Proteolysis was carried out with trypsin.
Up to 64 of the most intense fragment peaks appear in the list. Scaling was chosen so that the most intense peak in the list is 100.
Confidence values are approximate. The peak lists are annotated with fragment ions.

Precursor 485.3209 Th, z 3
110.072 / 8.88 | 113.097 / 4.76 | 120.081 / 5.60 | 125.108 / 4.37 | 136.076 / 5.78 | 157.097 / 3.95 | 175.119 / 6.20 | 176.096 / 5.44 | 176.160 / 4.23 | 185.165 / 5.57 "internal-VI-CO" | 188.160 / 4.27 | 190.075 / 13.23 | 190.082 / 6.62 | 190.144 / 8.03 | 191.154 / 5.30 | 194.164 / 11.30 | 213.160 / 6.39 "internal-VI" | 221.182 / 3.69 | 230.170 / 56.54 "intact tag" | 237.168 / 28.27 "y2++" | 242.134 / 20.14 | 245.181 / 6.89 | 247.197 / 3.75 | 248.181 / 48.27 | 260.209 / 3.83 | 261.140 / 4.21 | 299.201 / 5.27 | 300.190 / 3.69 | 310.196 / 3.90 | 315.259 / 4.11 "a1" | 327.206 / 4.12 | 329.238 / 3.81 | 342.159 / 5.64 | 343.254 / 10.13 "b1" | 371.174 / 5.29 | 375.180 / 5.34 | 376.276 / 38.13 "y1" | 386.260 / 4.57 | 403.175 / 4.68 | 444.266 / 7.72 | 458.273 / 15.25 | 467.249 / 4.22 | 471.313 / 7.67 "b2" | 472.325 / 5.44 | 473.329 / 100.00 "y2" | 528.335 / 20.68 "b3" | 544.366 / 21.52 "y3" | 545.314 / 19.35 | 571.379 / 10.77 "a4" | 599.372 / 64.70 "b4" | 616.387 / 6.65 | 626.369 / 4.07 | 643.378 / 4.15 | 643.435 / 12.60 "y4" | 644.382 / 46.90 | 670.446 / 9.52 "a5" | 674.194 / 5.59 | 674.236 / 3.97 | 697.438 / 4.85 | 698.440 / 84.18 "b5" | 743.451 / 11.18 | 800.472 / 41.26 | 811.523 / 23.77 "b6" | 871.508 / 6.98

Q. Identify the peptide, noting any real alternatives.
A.
#1 [TMT6plex]-IQGAVIVAPK[TMT6plex] (99%)

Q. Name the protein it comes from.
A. Uncharacterized protein (Synpcc7942_2483, Q31KA6), residues 410 to 419 (other genes whose proteins hold it: 2).

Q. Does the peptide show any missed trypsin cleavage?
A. Missed sites: 0.

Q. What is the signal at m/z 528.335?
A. m/z 528.335 is due to b3, that is, the first 3 residues (IQG), charge 1+.